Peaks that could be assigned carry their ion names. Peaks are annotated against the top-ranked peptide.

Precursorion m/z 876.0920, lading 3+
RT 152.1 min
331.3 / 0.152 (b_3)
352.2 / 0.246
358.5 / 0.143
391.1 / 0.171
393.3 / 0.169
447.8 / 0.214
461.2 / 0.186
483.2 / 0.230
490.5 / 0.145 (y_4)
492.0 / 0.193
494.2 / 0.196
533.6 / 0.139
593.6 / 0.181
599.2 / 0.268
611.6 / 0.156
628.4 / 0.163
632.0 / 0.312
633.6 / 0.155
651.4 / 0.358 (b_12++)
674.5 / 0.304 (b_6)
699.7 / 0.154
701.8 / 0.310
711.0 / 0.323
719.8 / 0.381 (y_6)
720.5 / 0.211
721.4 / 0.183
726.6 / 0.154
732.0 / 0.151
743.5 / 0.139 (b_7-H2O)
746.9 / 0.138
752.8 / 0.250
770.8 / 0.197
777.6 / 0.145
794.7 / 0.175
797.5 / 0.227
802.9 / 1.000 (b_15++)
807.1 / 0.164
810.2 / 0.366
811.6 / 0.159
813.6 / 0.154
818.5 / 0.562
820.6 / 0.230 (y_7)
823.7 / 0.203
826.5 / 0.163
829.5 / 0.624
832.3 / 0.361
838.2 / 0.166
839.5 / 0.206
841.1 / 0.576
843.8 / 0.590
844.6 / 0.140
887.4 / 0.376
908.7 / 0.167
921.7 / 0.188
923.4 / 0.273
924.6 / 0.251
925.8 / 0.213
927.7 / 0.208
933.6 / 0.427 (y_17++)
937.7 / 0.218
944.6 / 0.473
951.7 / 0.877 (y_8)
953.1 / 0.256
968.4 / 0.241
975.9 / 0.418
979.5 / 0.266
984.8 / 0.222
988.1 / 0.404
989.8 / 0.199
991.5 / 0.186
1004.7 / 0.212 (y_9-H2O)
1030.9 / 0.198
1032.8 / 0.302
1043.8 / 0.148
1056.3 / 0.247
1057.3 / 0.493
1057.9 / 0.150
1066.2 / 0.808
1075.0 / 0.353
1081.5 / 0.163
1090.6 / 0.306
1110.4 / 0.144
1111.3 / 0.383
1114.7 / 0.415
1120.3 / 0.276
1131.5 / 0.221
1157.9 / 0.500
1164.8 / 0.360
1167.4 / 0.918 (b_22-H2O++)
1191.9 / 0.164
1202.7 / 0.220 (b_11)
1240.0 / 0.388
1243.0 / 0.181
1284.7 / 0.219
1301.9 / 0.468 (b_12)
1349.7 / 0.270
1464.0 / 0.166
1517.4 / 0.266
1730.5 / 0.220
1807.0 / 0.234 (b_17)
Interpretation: QDSFPVSLEQAVTDSAMTTQTLEK (secure)
Modified residues: none
Molecular formula: C111H180N28O43S
Error: +2.4 ppm
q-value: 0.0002
Species: Bos taurus

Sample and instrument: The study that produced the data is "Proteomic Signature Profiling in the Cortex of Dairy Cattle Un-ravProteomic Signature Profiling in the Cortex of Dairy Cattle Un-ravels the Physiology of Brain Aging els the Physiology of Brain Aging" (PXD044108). The analysed material came from Bos taurus. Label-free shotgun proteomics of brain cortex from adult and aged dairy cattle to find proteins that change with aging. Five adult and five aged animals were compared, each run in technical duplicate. Sample details: material: brain cortex; health: healthy; treatment: adult (7-12 years). Digestion enzyme: trypsin. Measured on LTQ Orbitrap (CID). MS2 resolution: low (0.5 m/z tolerance).